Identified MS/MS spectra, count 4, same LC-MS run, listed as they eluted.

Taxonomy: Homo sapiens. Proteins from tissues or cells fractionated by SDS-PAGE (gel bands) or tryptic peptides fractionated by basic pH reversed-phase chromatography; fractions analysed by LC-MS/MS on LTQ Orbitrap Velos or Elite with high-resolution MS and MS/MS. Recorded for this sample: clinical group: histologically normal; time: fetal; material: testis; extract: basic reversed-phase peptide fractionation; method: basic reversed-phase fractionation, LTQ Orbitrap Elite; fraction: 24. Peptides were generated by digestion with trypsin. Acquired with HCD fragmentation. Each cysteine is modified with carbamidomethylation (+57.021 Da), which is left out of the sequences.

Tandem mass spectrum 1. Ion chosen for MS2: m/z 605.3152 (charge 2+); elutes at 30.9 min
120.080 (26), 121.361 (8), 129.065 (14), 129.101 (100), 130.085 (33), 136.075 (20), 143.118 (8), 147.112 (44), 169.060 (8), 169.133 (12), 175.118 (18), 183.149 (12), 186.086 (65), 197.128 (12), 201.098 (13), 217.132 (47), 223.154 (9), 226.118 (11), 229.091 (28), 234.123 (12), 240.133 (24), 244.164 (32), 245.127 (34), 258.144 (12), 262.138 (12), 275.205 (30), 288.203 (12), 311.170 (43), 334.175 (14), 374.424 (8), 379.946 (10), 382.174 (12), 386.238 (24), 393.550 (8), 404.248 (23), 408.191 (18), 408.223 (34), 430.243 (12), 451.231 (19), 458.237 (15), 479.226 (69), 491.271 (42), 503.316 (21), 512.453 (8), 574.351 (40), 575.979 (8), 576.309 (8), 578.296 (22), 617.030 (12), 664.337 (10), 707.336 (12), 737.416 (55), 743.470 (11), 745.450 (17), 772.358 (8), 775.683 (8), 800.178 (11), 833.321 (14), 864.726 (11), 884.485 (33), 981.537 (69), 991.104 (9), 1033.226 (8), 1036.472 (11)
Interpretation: [Carbamyl]-GQPFYAVEKK (confidence 99%)
Annotated peaks:
120.080 26 F immonium
121.361 8 n/a
129.065 14 n/a
129.101 100 y1-H2O
130.085 33 y1-NH3
136.075 20 Y immonium
143.118 8 n/a
147.112 44 y1
169.060 8 n/a
169.133 12 n/a
175.118 18 n/a
183.149 12 n/a
186.086 65 n/a
197.128 12 n/a
201.098 13 a2
217.132 47 n/a
223.154 9 n/a
226.118 11 n/a
229.091 28 b2
234.123 12 n/a
240.133 24 n/a
244.164 32 n/a
245.127 34 n/a
258.144 12 n/a
262.138 12 n/a
275.205 30 y2
288.203 12 n/a
311.170 43 n/a
334.175 14 internal YAV
374.424 8 n/a
379.946 10 n/a
382.174 12 internal FYA
386.238 24 y3-H2O
393.550 8 n/a
404.248 23 y3
408.191 18 internal PFY
408.223 34 n/a
430.243 12 n/a
451.231 19 n/a
458.237 15 n/a
479.226 69 internal PFYA
491.271 42 y8^2
503.316 21 y4
512.453 8 n/a
574.351 40 y5
575.979 8 n/a
576.309 8 n/a
578.296 22 internal PFYAV
617.030 12 n/a
664.337 10 n/a
707.336 12 internal PFYAVE
737.416 55 y6
743.470 11 n/a
745.450 17 n/a
772.358 8 n/a
775.683 8 n/a
800.178 11 n/a
833.321 14 n/a
864.726 11 n/a
884.485 33 y7
981.537 69 y8
991.104 9 n/a
1033.226 8 n/a
1036.472 11 n/a

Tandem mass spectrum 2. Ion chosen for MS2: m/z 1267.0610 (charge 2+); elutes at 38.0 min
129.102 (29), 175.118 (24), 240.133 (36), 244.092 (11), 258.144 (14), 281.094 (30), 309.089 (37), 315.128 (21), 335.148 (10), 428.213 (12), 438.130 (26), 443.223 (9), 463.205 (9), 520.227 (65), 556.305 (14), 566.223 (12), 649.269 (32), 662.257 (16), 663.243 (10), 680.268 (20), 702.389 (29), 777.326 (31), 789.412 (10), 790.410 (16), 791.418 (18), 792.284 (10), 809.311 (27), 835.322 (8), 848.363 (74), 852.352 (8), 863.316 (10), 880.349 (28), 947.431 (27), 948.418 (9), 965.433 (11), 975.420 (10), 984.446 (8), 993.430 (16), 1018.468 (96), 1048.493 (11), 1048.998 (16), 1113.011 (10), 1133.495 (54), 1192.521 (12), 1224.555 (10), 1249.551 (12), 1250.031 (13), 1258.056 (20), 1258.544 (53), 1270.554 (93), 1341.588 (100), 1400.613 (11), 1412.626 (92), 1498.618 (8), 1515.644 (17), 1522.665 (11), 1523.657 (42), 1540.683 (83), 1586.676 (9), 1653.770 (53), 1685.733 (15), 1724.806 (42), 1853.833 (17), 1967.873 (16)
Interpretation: CFEKN[Deamidated]EAIQAAHDAVAQEGQCR (confidence 99%)
Annotated peaks:
129.102 29 n/a
175.118 24 y1
240.133 36 internal EK-H2O
244.092 11 n/a
258.144 14 internal EK
281.094 30 n/a
309.089 37 n/a
315.128 21 internal QEG
335.148 10 y2
428.213 12 internal VAQE
438.130 26 n/a
443.223 9 n/a
463.205 9 y3
520.227 65 y4
556.305 14 n/a
566.223 12 n/a
649.269 32 y5
662.257 16 b5-H2O
663.243 10 b5-NH3
680.268 20 b5
702.389 29 n/a
777.326 31 y6
789.412 10 n/a
790.410 16 n/a
791.418 18 n/a
792.284 10 b6-NH3
809.311 27 b6
835.322 8 n/a
848.363 74 y7
852.352 8 a7
863.316 10 b7-NH3
880.349 28 b7
947.431 27 y8
948.418 9 n/a
965.433 11 a8
975.420 10 b8-H2O
984.446 8 n/a
993.430 16 b8
1018.468 96 y9
1048.493 11 n/a
1048.998 16 n/a
1113.011 10 n/a
1133.495 54 y10
1192.521 12 b10
1224.555 10 n/a
1249.551 12 n/a
1250.031 13 n/a
1258.056 20 precursor-H2O^2
1258.544 53 precursor-NH3^2
1270.554 93 y11
1341.588 100 y12
1400.613 11 b12
1412.626 92 y13
1498.618 8 b13-NH3
1515.644 17 b13
1522.665 11 y14-H2O
1523.657 42 y14-NH3
1540.683 83 y14
1586.676 9 b14
1653.770 53 y15
1685.733 15 n/a
1724.806 42 y16
1853.833 17 y17
1967.873 16 n/a

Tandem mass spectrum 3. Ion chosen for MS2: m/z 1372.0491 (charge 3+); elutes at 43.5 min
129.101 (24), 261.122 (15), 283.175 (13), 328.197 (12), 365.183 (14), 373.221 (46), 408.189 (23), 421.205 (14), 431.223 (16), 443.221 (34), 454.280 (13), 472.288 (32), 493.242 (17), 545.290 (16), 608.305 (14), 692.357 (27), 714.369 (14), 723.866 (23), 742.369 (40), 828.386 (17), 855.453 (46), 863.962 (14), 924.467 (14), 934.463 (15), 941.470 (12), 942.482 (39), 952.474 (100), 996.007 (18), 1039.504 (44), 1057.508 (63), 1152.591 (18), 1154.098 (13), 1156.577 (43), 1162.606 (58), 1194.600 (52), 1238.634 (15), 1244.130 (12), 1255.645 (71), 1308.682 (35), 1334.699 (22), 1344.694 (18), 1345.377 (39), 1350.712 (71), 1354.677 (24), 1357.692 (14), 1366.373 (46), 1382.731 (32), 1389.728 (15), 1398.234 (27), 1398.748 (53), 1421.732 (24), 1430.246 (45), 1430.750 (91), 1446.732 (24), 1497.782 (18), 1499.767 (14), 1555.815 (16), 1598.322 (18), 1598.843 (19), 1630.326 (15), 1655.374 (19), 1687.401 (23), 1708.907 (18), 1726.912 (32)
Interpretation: KAQDEGLLSDVVPFKVPGKDTVTKDNGIRPSSLEQM[Oxidation]AK (confidence 90%)
Annotated peaks:
129.101 24 y1-H2O
261.122 15 n/a
283.175 13 internal PGK
328.197 12 b3
365.183 14 y3
373.221 46 internal PFK
408.189 23 n/a
421.205 14 n/a
431.223 16 n/a
443.221 34 b4
454.280 13 n/a
472.288 32 internal VPFK
493.242 17 y4
545.290 16 n/a
608.305 14 n/a
692.357 27 n/a
714.369 14 a7
723.866 23 y13^2
742.369 40 b7
828.386 17 n/a
855.453 46 b8
863.962 14 b16^2
924.467 14 b9-H2O
934.463 15 n/a
941.470 12 n/a
942.482 39 b9
952.474 100 n/a
996.007 18 y18^2
1039.504 44 b10-H2O
1057.508 63 b10
1152.591 18 n/a
1154.098 13 b22-NH3^2
1156.577 43 b11
1162.606 58 b22^2
1194.600 52 y22^2
1238.634 15 b12-NH3
1244.130 12 y23^2
1255.645 71 b12
1308.682 35 n/a
1334.699 22 b25^2
1344.694 18 n/a
1345.377 39 n/a
1350.712 71 precursor-CH4SO^3
1354.677 24 n/a
1357.692 14 n/a
1366.373 46 precursor-NH3^3
1382.731 32 b26-H2O^2
1389.728 15 n/a
1398.234 27 n/a
1398.748 53 n/a
1421.732 24 y26-NH3^2
1430.246 45 y26^2
1430.750 91 y26^2+i
1446.732 24 y13
1497.782 18 n/a
1499.767 14 b14
1555.815 16 n/a
1598.322 18 n/a
1598.843 19 n/a
1630.326 15 y30^2
1655.374 19 n/a
1687.401 23 n/a
1708.907 18 b16-H2O
1726.912 32 b16

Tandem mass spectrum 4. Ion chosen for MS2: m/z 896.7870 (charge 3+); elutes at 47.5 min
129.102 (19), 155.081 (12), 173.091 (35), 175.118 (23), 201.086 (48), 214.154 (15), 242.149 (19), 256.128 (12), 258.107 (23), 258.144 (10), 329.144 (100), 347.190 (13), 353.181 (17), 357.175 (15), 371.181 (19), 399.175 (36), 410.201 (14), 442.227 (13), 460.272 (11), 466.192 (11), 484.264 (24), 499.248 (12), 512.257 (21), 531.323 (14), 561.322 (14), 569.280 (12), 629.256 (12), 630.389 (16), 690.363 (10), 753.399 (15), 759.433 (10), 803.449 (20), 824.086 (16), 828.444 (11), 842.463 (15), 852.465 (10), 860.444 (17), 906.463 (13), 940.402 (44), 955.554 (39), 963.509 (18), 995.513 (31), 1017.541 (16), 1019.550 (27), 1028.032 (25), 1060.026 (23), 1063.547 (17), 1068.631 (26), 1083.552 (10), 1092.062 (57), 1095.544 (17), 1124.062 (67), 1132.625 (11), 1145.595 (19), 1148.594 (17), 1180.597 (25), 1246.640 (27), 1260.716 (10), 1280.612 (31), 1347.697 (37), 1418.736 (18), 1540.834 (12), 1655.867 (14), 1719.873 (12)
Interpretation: AEQLGAEGNVDESQKILM[Oxidation]EVEKVR (confidence 99%)
Annotated peaks:
129.102 19 n/a
155.081 12 n/a
173.091 35 a2
175.118 23 y1
201.086 48 b2
214.154 15 n/a
242.149 19 internal LGA
256.128 12 n/a
258.107 23 internal GAE
258.144 10 n/a
329.144 100 b3
347.190 13 n/a
353.181 17 n/a
357.175 15 n/a
371.181 19 n/a
399.175 36 n/a
410.201 14 n/a
442.227 13 b4
460.272 11 n/a
466.192 11 n/a
484.264 24 n/a
499.248 12 b5
512.257 21 n/a
531.323 14 y4
561.322 14 n/a
569.280 12 n/a
629.256 12 n/a
630.389 16 y5
690.363 10 n/a
753.399 15 n/a
759.433 10 y6
803.449 20 n/a
824.086 16 n/a
828.444 11 y14-CH4SO^2
842.463 15 y7-CH4SO
852.465 10 n/a
860.444 17 y14^2
906.463 13 y7
940.402 44 n/a
955.554 39 y8-CH4SO
963.509 18 y17-CH4SO^2
995.513 31 y17^2
1017.541 16 n/a
1019.550 27 y8
1028.032 25 y18-CH4SO^2
1060.026 23 y18^2
1063.547 17 y19-CH4SO^2
1068.631 26 y9-CH4SO
1083.552 10 n/a
1092.062 57 y20-CH4SO^2
1095.544 17 y19^2
1124.062 67 y20^2
1132.625 11 y9
1145.595 19 n/a
1148.594 17 n/a
1180.597 25 y21^2
1246.640 27 n/a
1260.716 10 y10
1280.612 31 n/a
1347.697 37 n/a
1418.736 18 n/a
1540.834 12 n/a
1655.867 14 n/a
1719.873 12 y14
Probable co-eluting peptide: VSSTATTQDVIETLAEK, charge 2, m/z 896.96; its peaks: 347.190 [y3] | 460.272 [y4] | 561.322 [y5] | 690.363 [y6] | 803.449 [y7] | 1017.541 [y9] | 1145.595 [y10] | 1246.640 [y11] | 1347.697 [y12] | 1418.736 [y13]